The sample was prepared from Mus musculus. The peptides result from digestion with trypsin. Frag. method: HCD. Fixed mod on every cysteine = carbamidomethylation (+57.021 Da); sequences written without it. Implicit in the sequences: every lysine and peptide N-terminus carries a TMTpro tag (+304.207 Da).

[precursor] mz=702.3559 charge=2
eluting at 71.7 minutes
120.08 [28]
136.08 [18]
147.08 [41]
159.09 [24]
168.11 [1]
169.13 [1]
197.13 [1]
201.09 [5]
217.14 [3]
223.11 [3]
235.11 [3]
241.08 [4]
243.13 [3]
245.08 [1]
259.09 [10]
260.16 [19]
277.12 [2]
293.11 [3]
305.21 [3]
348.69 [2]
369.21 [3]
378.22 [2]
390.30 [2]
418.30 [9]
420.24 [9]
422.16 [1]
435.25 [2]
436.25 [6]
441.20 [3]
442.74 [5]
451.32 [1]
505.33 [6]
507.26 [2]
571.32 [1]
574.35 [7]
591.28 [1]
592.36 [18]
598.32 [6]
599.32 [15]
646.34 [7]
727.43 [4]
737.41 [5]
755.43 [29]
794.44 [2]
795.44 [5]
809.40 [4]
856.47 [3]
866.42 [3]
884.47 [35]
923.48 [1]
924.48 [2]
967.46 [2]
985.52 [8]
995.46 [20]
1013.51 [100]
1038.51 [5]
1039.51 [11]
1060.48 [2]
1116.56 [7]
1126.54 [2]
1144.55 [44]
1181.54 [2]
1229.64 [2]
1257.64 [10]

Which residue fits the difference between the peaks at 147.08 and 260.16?
Here the gap is 113.08, a match for leucine or isoleucine (L/I) with its residue mass of 113.08.

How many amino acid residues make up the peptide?
9 residues long.

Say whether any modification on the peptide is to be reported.
No, none.

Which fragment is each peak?
1013.51 → b6
1144.55 → b7
147.08 → y1
884.47 → b5
755.43 → b4
260.16 → y2
136.08 → immonium Y
592.36 → b3
1257.64 → b8
259.09 → int EE
418.30 → b1
985.52 → a6
574.35 → b3-H2O
1116.56 → a7
505.33 → b2
737.41 → b4-H2O
727.43 → a4
241.08 → int EE-H2O
293.11 → int YE
856.47 → a5
243.13 → y2-NH3
305.21 → intact tag
1126.54 → b7-H2O
1229.64 → a8
390.30 → a1
422.16 → int YEE

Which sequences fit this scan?
LSSYEEMLQ
Reliability: very strong

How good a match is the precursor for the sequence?
Taking 702.3560 as the calculated m/z, the error equals -0.2 ppm.

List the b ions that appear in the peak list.
b1, b2, b3, b4, b5, b6, b7 and b8.